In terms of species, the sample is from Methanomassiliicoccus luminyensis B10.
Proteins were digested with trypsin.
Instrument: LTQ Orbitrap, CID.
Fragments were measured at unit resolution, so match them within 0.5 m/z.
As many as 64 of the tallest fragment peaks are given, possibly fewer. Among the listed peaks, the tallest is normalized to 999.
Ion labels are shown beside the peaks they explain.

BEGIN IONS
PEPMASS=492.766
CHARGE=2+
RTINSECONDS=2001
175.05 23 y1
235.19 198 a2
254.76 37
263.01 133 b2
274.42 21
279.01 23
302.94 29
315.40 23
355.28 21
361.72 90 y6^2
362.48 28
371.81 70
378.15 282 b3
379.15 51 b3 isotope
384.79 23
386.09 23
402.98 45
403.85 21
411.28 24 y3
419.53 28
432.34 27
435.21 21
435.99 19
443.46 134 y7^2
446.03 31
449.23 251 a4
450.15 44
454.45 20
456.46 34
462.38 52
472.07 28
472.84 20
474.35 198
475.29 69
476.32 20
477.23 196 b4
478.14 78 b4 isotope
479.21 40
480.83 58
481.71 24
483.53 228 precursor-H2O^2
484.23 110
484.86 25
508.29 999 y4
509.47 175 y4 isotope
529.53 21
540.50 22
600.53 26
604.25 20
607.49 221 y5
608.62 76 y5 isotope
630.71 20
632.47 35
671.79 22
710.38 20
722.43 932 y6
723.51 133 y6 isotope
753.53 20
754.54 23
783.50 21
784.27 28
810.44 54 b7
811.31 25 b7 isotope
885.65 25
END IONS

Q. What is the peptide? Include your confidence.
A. VYDVPHVR
ID confidence: confident
Close rivals: none found